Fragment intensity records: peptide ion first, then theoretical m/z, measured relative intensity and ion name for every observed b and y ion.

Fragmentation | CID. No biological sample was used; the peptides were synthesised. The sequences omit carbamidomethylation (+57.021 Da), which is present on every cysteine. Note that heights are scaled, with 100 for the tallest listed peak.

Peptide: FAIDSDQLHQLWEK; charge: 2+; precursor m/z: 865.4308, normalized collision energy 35
276.155(7%) y2+, 332.197(5%) b3+, 447.224(12%) b4+, 462.235(43%) y3+, 534.256(4%) b5+,
541.293(5%) y8++, 575.319(39%) y4+, 578.275(2%) b10++, 598.807(3%) y9++, 634.817(2%) b11++,
642.323(39%) y10++, 649.283(12%) b6+, 699.836(54%) y11++, 703.377(46%) y5+, 727.857(6%) b12++,
756.378(88%) y12++, 777.341(13%) b7+, 792.378(31%) b13++, 840.436(100%) y6+, 890.425(12%) b8+,
953.520(36%) y7+, 1027.484(53%) b9+, 1081.579(39%) y8+, 1155.543(46%) b10+, 1196.606(25%) y9+,
1268.627(66%) b11+, 1283.638(48%) y10+, 1398.665(40%) y11+, 1454.706(39%) b12+, 1511.749(7%) y12+,
1583.749(22%) b13+

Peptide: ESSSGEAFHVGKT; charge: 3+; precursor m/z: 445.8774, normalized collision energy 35
217.082(22%) b2+, 271.158(2%) y5++, 304.114(2%) b3+, 305.182(2%) y3+, 344.692(5%) y6++,
380.211(9%) y7++, 404.250(1%) y4+, 473.243(18%) y9++, 516.759(12%) y10++, 541.309(1%) y5+,
560.275(100%) y11++, 608.783(5%) b12++

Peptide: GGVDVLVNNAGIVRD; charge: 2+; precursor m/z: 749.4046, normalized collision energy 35
290.146(28%) y2+, 329.146(10%) b4+, 389.214(39%) y3+, 428.214(18%) b5+, 429.725(3%) y8++,
502.298(14%) y4+, 535.801(3%) y10++, 541.298(28%) b6+, 559.320(49%) y5+, 585.336(3%) y11++,
630.357(29%) y6+, 640.366(46%) b7+, 642.849(3%) y12++, 682.886(47%) b14++, 692.383(12%) y13++,
720.894(7%) y14++, 744.400(7%) y7+, 754.409(1%) b8+, 858.443(100%) y8+, 868.452(8%) b9+,
939.489(22%) b10+, 957.511(81%) y9+, 996.511(8%) b11+, 1070.595(55%) y10+, 1109.595(29%) b12+,
1169.664(7%) y11+, 1208.663(29%) b13+, 1284.691(2%) y12+

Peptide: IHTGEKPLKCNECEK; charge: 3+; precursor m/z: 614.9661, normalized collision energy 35
251.150(24%) b2+, 352.198(3%) b3+, 436.186(2%) y3+, 484.202(1%) y7++, 502.798(1%) b9++,
538.262(3%) b5+, 565.229(1%) y4+, 582.813(2%) b10++, 589.271(5%) y9++, 653.318(10%) y10++,
666.357(1%) b6+, 679.272(1%) y5+, 704.356(1%) b12++, 746.350(24%) y12++, 796.874(100%) y13++,
839.302(7%) y6+, 848.893(4%) b14++, 865.403(2%) y14++, 1177.534(2%) y9+